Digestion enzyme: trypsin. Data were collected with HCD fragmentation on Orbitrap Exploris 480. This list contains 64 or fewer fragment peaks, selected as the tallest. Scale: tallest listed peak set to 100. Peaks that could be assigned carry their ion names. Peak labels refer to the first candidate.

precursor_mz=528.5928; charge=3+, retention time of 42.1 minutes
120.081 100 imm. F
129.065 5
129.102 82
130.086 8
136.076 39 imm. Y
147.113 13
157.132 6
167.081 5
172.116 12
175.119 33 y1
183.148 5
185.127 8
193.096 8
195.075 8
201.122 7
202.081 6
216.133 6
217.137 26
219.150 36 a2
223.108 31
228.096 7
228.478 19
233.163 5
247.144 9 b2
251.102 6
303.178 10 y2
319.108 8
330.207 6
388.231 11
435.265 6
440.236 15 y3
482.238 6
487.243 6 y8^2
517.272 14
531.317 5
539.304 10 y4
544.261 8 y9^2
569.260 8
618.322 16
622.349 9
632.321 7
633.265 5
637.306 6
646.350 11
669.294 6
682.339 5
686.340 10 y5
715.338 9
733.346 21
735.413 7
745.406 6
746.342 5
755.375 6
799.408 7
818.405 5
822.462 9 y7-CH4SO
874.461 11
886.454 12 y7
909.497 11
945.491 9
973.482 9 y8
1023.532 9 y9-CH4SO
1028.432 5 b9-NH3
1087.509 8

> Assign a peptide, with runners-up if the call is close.
VFSYNSSLM[Oxidation]VHQR [99%]
Probable second peptide in the scan: SKPLFHHFTTAIDTENVR [z=4] - b2 216.133, y3 388.231, y4 517.272, y5 618.322, y6 733.346